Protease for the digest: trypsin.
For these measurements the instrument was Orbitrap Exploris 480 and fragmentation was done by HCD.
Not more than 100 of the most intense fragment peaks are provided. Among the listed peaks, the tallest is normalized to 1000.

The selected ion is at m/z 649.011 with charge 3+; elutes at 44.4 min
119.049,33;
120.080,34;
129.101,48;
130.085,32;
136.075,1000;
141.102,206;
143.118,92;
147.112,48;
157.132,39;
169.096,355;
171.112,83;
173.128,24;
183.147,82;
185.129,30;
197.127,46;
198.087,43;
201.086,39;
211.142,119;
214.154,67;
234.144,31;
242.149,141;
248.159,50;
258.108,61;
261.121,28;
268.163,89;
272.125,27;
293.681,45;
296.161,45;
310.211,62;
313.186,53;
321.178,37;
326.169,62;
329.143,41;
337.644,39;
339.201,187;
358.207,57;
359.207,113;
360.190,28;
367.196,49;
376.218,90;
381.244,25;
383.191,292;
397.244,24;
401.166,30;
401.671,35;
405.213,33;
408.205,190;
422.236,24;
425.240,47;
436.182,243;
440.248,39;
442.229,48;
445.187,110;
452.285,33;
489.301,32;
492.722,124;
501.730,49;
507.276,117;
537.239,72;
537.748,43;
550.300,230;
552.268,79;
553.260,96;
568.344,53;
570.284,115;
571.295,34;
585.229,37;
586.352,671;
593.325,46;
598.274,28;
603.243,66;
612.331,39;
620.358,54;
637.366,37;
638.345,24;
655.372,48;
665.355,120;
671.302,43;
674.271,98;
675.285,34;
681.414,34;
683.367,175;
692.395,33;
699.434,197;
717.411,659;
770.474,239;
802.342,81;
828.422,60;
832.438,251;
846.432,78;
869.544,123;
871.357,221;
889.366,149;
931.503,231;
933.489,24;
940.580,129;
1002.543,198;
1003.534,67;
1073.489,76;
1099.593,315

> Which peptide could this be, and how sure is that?
QLAAEGLYPAVDPLVSSSK
Probability: 99%
Not ruled out: none in contention

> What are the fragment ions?
* 136.08 = imm. Y
* 717.41 = y(7)
* 169.10 = PA internal
* 1099.59 = y(11)
* 383.19 = PAVD internal
* 832.44 = y(8)
* 931.50 = y(9)
* 550.30 = y(11)++
* 141.10 = PA-CO internal
* 1002.54 = y(10)
* 408.21 = y(4)
* 683.37 = b(7)
* 242.15 = b(2)
* 665.36 = b(7)-H2O
* 211.14 = PL internal
* 507.28 = y(5)
* 570.28 = b(6)
* 359.21 = y(7)++
* 553.26 = b(6)-NH3
* 143.12 = GL-CO internal
* 268.16 = PAV internal
* 171.11 = GL internal
* 183.15 = PL-CO internal
* 846.43 = b(8)
* 214.15 = a(2)
* 326.17 = DPL internal
* 310.21 = PLV internal
* 258.11 = AEG internal
* 828.42 = b(8)-H2O
* 620.36 = y(6)
* 313.19 = b(3)
* 367.20 = b(4)-NH3
* 129.10 = y(1)-H2O
* 147.11 = y(1)
* 655.37 = a(7)
* 425.24 = VDPL internal
* 593.33 = PAVDPL internal
* 296.16 = b(3)-NH3
* 329.14 = AAEG internal
* 157.13 = LA-CO internal
* 201.09 = AE internal
* 321.18 = y(3)
* 130.09 = y(1)-NH3
* 234.14 = y(2)
* 185.13 = LA internal
* 261.12 = YP internal
* 272.13 = AAE internal
* 397.24 = PLVS internal
Probably mixed in: MPSESAAQSLAVALPLQTK [z=3] - y(2) 248.16, y(3) 376.22, y(4) 489.30, y(5) 586.35, b(6) 603.24, y(6) 699.43, y(7) 770.47, y(8) 869.54, b(9) 889.37, y(9) 940.58, b(11) 1073.49